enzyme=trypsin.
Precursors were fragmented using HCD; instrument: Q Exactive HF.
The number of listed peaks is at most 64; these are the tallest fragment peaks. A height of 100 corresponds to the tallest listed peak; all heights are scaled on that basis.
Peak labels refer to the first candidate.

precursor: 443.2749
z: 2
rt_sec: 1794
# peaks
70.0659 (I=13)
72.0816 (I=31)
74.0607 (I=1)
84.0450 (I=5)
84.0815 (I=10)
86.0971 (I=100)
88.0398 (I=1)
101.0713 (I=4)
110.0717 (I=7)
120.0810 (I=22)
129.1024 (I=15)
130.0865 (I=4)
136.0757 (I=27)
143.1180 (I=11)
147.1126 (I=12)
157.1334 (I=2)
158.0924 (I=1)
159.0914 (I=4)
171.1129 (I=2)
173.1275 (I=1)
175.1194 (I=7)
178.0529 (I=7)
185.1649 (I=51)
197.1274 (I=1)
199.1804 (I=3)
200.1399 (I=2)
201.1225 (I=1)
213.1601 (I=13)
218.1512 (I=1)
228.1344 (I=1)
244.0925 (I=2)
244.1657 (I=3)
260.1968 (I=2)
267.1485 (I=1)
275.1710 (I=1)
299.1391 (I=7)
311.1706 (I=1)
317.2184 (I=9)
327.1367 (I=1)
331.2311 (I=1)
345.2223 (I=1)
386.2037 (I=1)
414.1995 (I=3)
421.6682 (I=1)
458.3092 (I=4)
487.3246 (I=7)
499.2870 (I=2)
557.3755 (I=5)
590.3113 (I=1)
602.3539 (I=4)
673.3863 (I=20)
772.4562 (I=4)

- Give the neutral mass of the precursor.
  Neutral mass = 2 × (m/z − 1.00728) = 884.535 Da.

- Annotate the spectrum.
  y1 147.11
y2 260.20
y3 317.22
y5 487.32
y5^2 244.17
y6 602.35
y7 673.39
y8 772.46
b2 213.16
y1-H2O 129.10
y1-NH3 130.09
a2 185.16
int. VA-CO 143.12
int. VA 171.11
int. GLG 228.13
int. ADG 244.09
imm. V 72.08
imm. K-NH3 84.08
imm. L/I 86.10
imm. D 88.04

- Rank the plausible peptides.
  {"LVADGLGLK": "99%"}

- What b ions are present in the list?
  b2.

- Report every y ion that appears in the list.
  y1, y2, y3, y5, y6, y7 and y8.

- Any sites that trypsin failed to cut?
  Missed sites: 0.